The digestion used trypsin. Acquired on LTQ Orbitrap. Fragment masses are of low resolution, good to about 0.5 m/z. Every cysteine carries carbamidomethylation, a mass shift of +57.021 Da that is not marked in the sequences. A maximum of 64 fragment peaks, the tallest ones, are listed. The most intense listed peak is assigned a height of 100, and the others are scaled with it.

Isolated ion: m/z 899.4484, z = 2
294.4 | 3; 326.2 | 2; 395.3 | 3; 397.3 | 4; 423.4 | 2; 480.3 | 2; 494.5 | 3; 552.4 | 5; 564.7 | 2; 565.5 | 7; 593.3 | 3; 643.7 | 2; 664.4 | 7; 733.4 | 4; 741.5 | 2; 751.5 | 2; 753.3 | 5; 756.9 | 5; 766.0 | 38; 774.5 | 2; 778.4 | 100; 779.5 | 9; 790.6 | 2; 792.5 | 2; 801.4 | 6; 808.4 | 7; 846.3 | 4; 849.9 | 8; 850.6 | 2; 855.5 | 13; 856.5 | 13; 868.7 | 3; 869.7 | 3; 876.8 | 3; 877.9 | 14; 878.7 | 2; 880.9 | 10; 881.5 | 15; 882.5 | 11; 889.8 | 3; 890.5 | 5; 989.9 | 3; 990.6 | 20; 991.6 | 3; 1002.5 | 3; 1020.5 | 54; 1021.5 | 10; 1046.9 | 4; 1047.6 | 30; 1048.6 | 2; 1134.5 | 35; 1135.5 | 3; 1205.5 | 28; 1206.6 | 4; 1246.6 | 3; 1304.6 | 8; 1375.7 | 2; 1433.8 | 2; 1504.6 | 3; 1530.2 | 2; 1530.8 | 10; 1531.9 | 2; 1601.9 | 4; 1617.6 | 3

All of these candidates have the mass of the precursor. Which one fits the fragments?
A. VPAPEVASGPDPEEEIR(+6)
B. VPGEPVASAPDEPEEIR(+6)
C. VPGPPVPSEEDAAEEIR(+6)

Option A: VPAPEVASGPDPEEEIR(+6).

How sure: confident, 99%
Assigned peaks:
y(2): 294.4
y(4): 552.4
y(6): 778.4
y(8): 990.6
y(9): 1047.6
y(10): 1134.5
y(11): 1205.5
y(12): 1304.6
y(14): 1530.8
y(14)²⁺: 766.0
y(15): 1601.9
y(15)²⁺: 801.4
y(16)²⁺: 849.9
b(6): 593.3
b(8): 751.5
b(9): 808.4
b(11): 1020.5
b(13): 1246.6
b(14): 1375.7
b(15): 1504.6
b(16): 1617.6
y(14)-H2O²⁺: 756.9
b(8)-H2O: 733.4
b(11)-H2O: 1002.5
a(6): 565.5
p-H2O²⁺: 890.5
y(6) 13C: 779.5
y(8) 13C: 991.6
b(11) 13C: 1021.5
y(9) 13C: 1048.6
y(10) 13C: 1135.5
y(11) 13C: 1206.6
y(14) 13C: 1531.9